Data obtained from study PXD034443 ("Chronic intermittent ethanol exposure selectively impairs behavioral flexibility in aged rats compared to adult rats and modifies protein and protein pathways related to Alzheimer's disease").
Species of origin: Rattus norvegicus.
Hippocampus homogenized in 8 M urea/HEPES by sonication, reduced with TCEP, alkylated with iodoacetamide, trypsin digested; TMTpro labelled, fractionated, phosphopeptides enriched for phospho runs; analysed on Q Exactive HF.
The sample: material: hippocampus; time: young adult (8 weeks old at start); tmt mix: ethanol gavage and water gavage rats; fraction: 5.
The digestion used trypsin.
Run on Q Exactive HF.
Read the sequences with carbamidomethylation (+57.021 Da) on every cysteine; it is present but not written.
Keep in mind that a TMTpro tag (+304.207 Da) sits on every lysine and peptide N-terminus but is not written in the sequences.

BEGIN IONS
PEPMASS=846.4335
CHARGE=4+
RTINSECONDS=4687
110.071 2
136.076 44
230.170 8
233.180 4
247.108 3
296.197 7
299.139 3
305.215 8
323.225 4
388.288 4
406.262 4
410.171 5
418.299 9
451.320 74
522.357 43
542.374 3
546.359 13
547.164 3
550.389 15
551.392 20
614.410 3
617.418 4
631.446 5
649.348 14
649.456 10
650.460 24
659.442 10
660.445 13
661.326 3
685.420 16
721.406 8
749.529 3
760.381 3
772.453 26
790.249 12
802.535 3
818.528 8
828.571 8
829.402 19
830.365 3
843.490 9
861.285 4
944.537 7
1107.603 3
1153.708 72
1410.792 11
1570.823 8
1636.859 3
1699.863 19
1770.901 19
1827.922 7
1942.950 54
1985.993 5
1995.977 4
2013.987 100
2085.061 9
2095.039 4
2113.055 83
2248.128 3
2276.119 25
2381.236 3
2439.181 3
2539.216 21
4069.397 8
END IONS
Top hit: LTSDKPCCEAGDAVYYTASYAK
Confidence: 99%
Alternative assignments: n/a
Chemical formula: C130[13C]21H235N29[15N]6O47S2; Bond coverage: 18 of 21; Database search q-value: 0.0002; Protein match: Inactive tyrosine-protein kinase PEAK1 (Peak1, D4A563); Protein positions: 1316-1337; Order not fixed by the main ion series: T2-D4, P6-C7
Fragment annotation:
m/z 451.320: y1 +K
m/z 522.357: y2 +A
m/z 685.420: y3 +Y
m/z 772.453: y4 +S
m/z 843.490: y5 +A
m/z 944.537: y6 +T
m/z 1107.603: y7 +Y
m/z 418.299: b1 +L
m/z 721.406: b4 +TSD
m/z 1153.708: b5 +K
m/z 1410.792: b7 +PC
m/z 1570.823: b8 +C
m/z 1699.863: b9 +E
m/z 1770.901: b10 +A
m/z 1827.922: b11 +G
m/z 1942.950: b12 +D
m/z 2013.987: b13 +A
m/z 2113.055: b14 +V
m/z 2276.119: b15 +Y
m/z 2439.181: b16 +Y
m/z 1995.977: b13-H2O
m/z 2095.039: b14-H2O
m/z 1985.993: a13
m/z 2085.061: a14
m/z 2248.128: a15
m/z 547.164: int. PCCE
m/z 136.076: Imm-Y
m/z 305.215: tag ion